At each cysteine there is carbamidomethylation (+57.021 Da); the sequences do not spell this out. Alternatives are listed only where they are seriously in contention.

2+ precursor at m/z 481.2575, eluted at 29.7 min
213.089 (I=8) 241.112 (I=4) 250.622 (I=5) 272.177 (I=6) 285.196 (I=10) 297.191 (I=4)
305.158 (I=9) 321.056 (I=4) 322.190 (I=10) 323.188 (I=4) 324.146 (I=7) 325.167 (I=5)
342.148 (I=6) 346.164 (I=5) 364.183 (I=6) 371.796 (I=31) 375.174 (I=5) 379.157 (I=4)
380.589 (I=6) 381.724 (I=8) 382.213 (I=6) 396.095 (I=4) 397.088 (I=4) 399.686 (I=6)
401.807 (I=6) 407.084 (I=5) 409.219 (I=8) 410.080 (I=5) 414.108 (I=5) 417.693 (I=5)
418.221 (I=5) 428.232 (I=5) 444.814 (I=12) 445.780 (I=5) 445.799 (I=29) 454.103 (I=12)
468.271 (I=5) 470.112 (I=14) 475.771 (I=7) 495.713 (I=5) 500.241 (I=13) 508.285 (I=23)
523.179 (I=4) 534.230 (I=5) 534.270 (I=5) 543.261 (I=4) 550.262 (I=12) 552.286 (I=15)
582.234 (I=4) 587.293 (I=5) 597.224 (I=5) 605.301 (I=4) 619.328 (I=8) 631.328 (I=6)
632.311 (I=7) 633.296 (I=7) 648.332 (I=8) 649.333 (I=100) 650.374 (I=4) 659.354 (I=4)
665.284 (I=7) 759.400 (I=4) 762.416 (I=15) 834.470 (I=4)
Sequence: AGALPTEFR [99%]
Chemical formula: C43H68N12O13 | Monoisotopic mass: 960.5029 Da | Precursor error: -2.5 ppm | Share of listed intensity explained: 30% | Backbone bonds with an ion: 4 of 8 | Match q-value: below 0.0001 | Neutral mass: 960.500 Da
Fragment ions: y(2) at 322.190, y(4) at 552.286, y(5) at 649.333, y(5)++ at 325.167, y(6) at 762.416, y(2)-NH3 at 305.158, y(4)-H2O at 534.270, y(5)-H2O at 631.328, y(5)-NH3 at 632.311

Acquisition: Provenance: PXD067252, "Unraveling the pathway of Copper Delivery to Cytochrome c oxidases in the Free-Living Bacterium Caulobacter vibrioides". Source species: Caulobacter vibrioides NA1000. Recorded for this sample: strain: NA1000; material: whole cells. Proteolytic enzyme: trypsin. Run on timsTOF Pro.